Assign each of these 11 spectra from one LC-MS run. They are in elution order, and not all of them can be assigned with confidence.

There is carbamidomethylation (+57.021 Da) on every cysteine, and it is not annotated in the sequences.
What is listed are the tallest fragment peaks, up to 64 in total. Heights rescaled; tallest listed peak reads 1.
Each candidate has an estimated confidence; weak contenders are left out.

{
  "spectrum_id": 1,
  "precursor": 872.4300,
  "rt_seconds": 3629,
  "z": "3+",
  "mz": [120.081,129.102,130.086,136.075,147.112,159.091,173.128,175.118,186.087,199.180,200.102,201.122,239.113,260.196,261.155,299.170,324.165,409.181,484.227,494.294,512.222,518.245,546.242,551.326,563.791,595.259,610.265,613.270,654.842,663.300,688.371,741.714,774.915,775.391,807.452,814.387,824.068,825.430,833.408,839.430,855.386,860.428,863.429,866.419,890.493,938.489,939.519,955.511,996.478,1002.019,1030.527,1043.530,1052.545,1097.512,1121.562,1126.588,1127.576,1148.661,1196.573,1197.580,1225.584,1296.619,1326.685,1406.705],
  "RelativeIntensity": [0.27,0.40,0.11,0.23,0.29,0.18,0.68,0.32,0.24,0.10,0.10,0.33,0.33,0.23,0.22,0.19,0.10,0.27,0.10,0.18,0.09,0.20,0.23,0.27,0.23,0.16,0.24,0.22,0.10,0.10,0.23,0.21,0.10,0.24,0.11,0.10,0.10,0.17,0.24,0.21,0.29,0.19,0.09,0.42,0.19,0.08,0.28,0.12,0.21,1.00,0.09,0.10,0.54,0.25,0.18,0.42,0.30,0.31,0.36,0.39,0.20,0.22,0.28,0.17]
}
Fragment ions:
  147.112 y1
  260.196 y2
  688.371 y6
  825.430 y7
  1148.661 y10
  774.915 y13²⁺
  839.430 y14²⁺
  1002.019 y17²⁺
  1052.545 y18²⁺
  512.222 b4
  613.270 b5
  129.102 y1-H2O
  130.086 y1-NH3
  1043.530 y18-H2O²⁺
  595.259 b5-H2O
  484.227 a4
  866.419 parent-H2O³⁺
  120.081 F immonium
  159.091 W immonium
Peptide call: WSTHTPLDEERDPLLHSFGHLK
How sure: fairly high, 90%

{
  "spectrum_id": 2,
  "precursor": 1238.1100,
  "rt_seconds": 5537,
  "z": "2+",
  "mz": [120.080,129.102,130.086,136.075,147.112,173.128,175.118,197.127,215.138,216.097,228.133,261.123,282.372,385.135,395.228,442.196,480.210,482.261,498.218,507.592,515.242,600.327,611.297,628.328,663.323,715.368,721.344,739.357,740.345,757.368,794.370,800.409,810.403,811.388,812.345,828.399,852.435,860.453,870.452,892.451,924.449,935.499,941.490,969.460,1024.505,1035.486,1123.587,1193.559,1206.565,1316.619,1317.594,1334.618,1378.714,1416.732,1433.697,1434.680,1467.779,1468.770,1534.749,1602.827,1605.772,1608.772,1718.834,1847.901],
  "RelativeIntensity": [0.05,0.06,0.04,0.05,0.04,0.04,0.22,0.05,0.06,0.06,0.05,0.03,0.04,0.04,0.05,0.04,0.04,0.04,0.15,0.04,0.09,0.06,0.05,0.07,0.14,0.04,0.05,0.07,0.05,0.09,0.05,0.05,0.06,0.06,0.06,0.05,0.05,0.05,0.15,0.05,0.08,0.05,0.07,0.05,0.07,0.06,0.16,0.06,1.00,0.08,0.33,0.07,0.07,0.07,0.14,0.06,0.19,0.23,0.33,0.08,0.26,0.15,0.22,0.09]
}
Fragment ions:
  147.112 y1
  395.228 y3
  663.323 y5
  810.403 y6
  1206.565 y10
  1334.618 y11
  1433.697 y12
  1534.749 y13
  1605.772 y14
  1718.834 y15
  1847.901 y16
  228.133 b2
  515.242 b5
  628.328 b6
  757.368 b7
  870.452 b8
  941.490 b9
  129.102 y1-H2O
  130.086 y1-NH3
  1316.619 y11-H2O
  1317.594 y11-NH3
  498.218 b5-NH3
  611.297 b6-NH3
  739.357 b7-H2O
  740.345 b7-NH3
  852.435 b8-H2O
  1123.587 b11-H2O
  600.327 a6
  120.080 F immonium
Peptide call: LNATN(deam)IELATVQPGQNFHMFTK
How sure: medium, 75%
Lower-ranked matches: LN(deam)ATNIELATVQPGQNFHMFTK [very low, 25%]
Positional isomers that this scan does not fully resolve.

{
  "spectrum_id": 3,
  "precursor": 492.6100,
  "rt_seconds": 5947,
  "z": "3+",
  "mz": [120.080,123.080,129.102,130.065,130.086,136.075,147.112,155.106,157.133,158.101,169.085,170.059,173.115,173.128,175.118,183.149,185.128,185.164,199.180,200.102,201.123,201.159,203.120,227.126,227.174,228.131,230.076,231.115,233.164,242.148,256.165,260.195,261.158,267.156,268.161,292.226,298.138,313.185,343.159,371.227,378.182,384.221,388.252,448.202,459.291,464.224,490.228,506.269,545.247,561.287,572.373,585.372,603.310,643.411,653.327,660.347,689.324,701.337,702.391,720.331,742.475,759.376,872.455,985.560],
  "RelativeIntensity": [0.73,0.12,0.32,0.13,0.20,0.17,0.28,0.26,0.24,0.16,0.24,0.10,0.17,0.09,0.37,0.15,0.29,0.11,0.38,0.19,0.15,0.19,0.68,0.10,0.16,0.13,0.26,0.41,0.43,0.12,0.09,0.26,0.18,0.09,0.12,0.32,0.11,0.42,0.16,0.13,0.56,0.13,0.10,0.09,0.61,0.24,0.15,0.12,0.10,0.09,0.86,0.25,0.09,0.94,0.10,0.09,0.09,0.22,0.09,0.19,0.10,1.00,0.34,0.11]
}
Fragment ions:
  147.112 y1
  260.195 y2
  388.252 y3
  459.291 y4
  572.373 y5
  643.411 y6
  985.560 y9
  231.115 b2
  378.182 b3
  720.331 b6
  129.102 y1-H2O
  130.086 y1-NH3
  371.227 y3-NH3
  203.120 a2
  256.165 int. ALA
  313.185 int. LAQ
  343.159 int. INN(deam)
  384.221 int. ALAQ
  490.228 int. FINN(deam)
  120.080 F immonium
Peptide call: MVFINN(deam)IALAQIK
How sure: low, 50%
Lower-ranked matches: MVFIN(deam)NIALAQIK [low, 45%]
Positional isomers that this scan does not fully resolve.

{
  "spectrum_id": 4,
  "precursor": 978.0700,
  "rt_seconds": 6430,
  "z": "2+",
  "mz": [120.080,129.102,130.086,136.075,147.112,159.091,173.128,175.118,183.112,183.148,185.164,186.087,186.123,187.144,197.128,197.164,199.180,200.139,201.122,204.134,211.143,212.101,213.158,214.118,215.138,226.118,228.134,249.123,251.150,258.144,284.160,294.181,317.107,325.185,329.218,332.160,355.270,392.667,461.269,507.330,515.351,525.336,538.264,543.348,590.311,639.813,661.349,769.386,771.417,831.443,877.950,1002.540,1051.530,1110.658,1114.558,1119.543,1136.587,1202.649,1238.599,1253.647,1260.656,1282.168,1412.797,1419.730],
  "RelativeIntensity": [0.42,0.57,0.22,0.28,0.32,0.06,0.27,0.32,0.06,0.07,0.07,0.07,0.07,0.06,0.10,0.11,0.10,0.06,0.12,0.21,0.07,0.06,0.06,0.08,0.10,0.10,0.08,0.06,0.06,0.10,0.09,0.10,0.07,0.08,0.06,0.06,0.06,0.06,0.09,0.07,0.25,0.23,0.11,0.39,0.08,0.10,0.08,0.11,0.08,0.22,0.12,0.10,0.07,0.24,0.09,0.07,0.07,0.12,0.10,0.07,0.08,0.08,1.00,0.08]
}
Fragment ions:
  147.112 y1
  204.134 y2
  461.269 y5
  590.311 y6
  661.349 y7
  1002.540 y10
  1202.649 y12
  1412.797 y14
  329.218 b3
  543.348 b5
  129.102 y1-H2O
  130.086 y1-NH3
  186.123 y2-H2O
  525.336 b5-H2O
  515.351 a5
  214.118 int. GVG
  258.144 int. TGV
Peptide call: KLSTLPITVDILAETGVGK
How sure: high, 99%

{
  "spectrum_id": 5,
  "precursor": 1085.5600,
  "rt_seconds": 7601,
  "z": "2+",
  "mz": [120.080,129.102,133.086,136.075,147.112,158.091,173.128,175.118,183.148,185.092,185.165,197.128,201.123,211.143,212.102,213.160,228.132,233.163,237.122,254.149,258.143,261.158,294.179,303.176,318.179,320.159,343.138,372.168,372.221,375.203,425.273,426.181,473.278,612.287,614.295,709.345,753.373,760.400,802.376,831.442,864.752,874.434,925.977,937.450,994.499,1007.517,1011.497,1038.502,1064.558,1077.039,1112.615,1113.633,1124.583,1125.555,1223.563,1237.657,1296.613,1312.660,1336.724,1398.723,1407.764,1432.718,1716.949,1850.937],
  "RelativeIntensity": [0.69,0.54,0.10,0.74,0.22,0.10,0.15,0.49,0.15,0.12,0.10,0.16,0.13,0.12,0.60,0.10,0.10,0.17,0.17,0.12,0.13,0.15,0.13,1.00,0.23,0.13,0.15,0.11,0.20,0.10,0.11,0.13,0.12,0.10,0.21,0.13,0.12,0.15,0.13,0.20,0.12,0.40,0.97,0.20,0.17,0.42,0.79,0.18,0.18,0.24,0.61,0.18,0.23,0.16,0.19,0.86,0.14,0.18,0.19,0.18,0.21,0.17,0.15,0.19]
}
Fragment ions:
  175.118 y1
  303.176 y2
  760.400 y6
  874.434 y7
  1011.497 y8
  1124.583 y9
  1237.657 y10
  1336.724 y11
  1407.764 y12
  1850.937 y16
  925.977 y16²⁺
  1007.517 y17²⁺
  320.159 b2
  158.091 y1-NH3
  129.102 a1
  1077.039 parent-NH3²⁺
  185.165 int. VL-CO
  212.102 int. PN
  213.160 int. VL
  614.295 int. PNMTAV
  136.075 Y immonium
Peptide call: (carb)-LYPNMTAVLLHNTQLDQR
How sure: fairly high, 90%

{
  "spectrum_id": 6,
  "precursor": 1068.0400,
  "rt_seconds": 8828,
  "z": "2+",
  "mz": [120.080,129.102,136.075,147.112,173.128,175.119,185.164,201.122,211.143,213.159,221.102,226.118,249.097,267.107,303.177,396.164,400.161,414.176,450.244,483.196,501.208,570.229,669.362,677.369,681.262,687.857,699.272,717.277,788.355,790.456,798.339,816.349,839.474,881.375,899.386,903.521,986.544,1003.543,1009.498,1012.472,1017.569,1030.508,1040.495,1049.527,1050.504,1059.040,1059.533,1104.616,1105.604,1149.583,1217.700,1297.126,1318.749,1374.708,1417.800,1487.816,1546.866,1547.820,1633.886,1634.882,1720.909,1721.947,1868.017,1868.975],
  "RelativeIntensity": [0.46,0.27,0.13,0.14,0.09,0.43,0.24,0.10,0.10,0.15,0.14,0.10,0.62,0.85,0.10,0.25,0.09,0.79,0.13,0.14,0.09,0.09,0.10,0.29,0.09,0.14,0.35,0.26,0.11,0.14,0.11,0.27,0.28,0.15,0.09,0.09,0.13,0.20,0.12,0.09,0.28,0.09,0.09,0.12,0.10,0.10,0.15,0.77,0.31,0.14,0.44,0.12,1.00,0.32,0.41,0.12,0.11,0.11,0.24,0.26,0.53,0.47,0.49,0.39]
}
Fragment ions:
  175.119 y1
  303.177 y2
  450.244 y3
  677.369 y5
  790.456 y6
  1017.569 y8
  1104.616 y9
  1217.700 y10
  1318.749 y11
  1417.800 y12
  1546.866 y13
  1633.886 y14
  1720.909 y15
  267.107 b2
  414.176 b3
  501.208 b4
  717.277 b6
  816.349 b7
  249.097 b2-H2O
  396.164 b3-H2O
  483.196 b4-H2O
  570.229 b5-H2O
  699.272 b6-H2O
  798.339 b7-H2O
  899.386 b8-H2O
  1012.472 b9-H2O
  788.355 a7
  1059.040 parent-NH3²⁺
  173.128 int. VT-CO
  201.122 int. VT
  120.080 F immonium
  1059.533 parent-NH3²⁺ isotope
  1634.882 y14 isotope
Peptide call: EHFSSEVTISNLLNLFQR isolated at M+1
How sure: fairly high, 90%

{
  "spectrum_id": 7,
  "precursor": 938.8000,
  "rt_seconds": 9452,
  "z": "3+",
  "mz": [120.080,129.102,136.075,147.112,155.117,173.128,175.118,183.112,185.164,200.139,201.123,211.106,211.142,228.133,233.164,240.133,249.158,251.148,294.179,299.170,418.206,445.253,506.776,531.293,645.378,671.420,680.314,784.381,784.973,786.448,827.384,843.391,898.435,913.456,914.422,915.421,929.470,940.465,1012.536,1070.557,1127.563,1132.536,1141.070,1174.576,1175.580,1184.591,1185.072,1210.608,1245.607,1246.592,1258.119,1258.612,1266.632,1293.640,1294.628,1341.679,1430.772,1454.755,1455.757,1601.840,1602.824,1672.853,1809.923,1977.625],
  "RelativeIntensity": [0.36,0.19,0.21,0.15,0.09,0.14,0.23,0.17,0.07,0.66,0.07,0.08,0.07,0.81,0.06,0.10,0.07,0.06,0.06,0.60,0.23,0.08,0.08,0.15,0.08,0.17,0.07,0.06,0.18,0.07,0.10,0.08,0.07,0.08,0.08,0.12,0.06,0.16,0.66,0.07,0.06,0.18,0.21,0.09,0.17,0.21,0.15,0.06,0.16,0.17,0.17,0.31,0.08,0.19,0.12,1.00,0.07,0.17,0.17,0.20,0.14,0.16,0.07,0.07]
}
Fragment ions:
  175.118 y1
  445.253 y4
  671.420 y6
  786.448 y7
  1012.536 y9
  506.776 y9²⁺
  1341.679 y12
  1454.755 y13
  1601.840 y14
  1672.853 y15
  1809.923 y16
  1141.070 y21²⁺
  1184.591 y22²⁺
  1258.119 y23²⁺
  1293.640 y24²⁺
  228.133 b2
  299.170 b3
  1185.072 b22²⁺
  1175.580 y22-H2O²⁺
  211.106 b2-NH3
  200.139 a2
  211.142 int. LP
  120.080 F immonium
  1258.612 y23²⁺ isotope
  1455.757 y13 isotope
Peptide call: NLAFSPATMAHAFLPTMPEDLLAQAR isolated at M+1
How sure: fairly high, 90%

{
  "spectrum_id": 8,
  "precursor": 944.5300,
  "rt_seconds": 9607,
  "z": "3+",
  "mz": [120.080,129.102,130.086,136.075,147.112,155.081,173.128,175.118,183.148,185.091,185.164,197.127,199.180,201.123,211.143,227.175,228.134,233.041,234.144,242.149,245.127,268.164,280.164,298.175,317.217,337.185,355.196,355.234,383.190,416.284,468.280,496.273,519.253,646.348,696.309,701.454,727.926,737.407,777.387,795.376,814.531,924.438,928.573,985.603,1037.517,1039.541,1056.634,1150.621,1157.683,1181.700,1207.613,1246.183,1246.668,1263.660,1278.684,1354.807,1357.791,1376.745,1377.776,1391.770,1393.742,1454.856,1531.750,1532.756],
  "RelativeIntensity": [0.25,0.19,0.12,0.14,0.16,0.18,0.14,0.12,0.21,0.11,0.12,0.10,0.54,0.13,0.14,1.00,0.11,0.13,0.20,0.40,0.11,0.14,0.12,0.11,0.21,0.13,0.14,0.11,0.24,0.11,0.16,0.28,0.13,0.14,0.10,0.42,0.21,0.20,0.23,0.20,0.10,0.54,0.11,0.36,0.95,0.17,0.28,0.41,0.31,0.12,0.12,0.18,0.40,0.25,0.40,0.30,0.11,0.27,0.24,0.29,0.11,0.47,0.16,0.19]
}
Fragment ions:
  147.112 y1
  317.217 y3
  416.284 y4
  701.454 y7
  814.531 y8
  928.573 y9
  985.603 y10
  1056.634 y11
  1157.683 y12
  1357.791 y14
  1454.856 y15
  727.926 y15²⁺
  1246.183 y24²⁺
  227.175 b2
  1263.660 b11
  1376.745 b12
  737.407 b13²⁺
  129.102 y1-H2O
  130.086 y1-NH3
  199.180 a2
  173.128 int. SL-CO
  183.148 int. LP-CO
  185.091 int. PS
  201.123 int. SL
  211.143 int. LP
  228.134 int. NI
  245.127 int. PF
  280.164 int. IPS-H2O
  298.175 int. IPS
  696.309 int. PFADQH
  120.080 F immonium
Peptide call: LLLPFADQHVEIPSLTAGNIALTVGLK isolated at M+1
How sure: fairly high, 90%

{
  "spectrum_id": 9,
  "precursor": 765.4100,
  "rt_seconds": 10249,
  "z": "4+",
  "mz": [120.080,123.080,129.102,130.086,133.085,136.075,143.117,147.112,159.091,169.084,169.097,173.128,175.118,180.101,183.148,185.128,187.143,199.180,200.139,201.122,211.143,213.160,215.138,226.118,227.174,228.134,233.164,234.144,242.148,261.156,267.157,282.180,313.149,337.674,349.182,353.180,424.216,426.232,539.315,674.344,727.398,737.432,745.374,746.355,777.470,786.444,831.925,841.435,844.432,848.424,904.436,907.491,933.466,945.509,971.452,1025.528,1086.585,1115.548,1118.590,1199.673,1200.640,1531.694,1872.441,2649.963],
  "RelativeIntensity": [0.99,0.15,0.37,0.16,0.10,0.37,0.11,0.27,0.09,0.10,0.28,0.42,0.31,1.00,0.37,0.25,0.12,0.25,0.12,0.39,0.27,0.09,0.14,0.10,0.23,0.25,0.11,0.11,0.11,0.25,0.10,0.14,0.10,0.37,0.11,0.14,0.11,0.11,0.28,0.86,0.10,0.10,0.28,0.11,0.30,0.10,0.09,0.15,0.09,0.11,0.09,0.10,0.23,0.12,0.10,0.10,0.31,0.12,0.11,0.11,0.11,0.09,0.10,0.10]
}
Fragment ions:
  175.118 y1
  349.182 y3
  674.344 y6
  337.674 y6²⁺
  745.374 y7
  1086.585 y10
  1199.673 y11
  945.509 y17²⁺
  313.149 b4
  426.232 b5
  539.315 b6
  841.435 y8-NH3
  282.180 int. PAL
  120.080 F immonium
Peptide call: GSPALLPSTPTM(ox)PLFPHVLDLLAPLDSSR
How sure: fairly high, 90%

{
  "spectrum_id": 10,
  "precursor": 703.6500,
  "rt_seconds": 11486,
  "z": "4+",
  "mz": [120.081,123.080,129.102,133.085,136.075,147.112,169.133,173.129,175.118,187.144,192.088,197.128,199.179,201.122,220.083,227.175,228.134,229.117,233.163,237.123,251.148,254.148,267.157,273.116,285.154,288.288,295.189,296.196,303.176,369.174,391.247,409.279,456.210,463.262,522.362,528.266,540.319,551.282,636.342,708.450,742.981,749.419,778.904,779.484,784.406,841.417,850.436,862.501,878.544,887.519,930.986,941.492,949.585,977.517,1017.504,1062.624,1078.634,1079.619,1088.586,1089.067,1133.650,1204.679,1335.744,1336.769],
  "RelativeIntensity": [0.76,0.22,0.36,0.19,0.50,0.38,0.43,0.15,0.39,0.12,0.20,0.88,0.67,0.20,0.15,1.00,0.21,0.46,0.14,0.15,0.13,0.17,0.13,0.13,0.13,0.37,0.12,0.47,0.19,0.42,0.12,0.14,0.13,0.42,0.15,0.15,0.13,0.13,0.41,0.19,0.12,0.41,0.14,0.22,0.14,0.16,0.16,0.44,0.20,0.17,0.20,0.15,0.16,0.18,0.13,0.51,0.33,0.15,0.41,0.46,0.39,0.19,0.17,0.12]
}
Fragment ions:
  175.118 y1
  636.342 y5
  749.419 y6
  862.501 y7
  1062.624 y9
  1133.650 y10
  1204.679 y11
  1335.744 y12
  1088.586 y21²⁺
  227.175 b2
  199.179 a2
  254.148 int. VPG
  273.116 int. NSA
  296.196 int. PVV
  369.174 int. PGVD
  409.279 int. IPVV
  120.081 F immonium
Peptide call: LLIPVVPGVDSLNSAMAASILLFEGKR isolated at M+1
How sure: fairly high, 90%

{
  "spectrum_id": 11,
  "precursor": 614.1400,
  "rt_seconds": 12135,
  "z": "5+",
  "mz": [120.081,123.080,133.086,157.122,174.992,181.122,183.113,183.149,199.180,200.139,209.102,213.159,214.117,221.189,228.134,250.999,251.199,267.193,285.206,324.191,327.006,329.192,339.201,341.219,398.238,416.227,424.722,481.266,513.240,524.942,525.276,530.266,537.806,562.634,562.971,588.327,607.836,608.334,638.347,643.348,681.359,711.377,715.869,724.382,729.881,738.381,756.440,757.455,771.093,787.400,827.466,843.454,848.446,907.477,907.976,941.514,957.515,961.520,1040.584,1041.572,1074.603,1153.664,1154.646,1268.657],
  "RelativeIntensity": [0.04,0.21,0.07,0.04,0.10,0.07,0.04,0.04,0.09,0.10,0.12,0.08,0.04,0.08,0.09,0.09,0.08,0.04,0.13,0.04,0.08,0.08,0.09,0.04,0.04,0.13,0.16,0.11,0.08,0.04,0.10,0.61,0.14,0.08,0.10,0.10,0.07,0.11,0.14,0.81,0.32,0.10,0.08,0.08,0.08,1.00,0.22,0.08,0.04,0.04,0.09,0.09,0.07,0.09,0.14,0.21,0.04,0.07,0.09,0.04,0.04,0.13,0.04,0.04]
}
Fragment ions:
  329.192 y3
  416.227 y4
  530.266 y5
  643.348 y6
  756.440 y7
  827.466 y8
  941.514 y9
  1040.584 y10
  1153.664 y11
  209.102 b2
  711.377 b6
  848.446 b7
  424.722 b7²⁺
  961.520 b8
  481.266 b8²⁺
  1074.603 b9
  537.806 b9²⁺
  588.327 b10²⁺
  681.359 b12²⁺
  738.381 b13²⁺
  524.942 b14³⁺
  843.454 b15²⁺
  562.634 b15³⁺
  907.477 b16²⁺
  638.347 b17³⁺
  513.240 y5-NH3
  607.836 b11-H2O²⁺
  729.881 b13-NH3²⁺
  200.139 int. QV-CO
  213.159 int. VL
  214.117 int. VN
  228.134 int. QV
  339.201 int. PLQ
  341.219 int. LQV
  398.238 int. LVNA
  120.081 F immonium
  525.276 b14³⁺ isotope
  562.971 b15³⁺ isotope
  608.334 b11-H2O²⁺ isotope
  907.976 b16²⁺ isotope
Peptide call: HAFEIIHLLTGENPLQVLVNAIINSGPR isolated at M+1
How sure: low, 55%
Lower-ranked matches: HAFEIIHLLTGENPLQ(deam)VLVNAIINSGPR [very low, 35%]

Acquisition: The sample derives from Homo sapiens. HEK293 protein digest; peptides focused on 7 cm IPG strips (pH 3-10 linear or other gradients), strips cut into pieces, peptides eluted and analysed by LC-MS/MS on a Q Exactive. Sample details: run type: fraction series; strain: HEK293; material: cells; dose: 1 mg peptide; fraction: 03. The proteins underwent trypsin digestion. Fragmentation: HCD.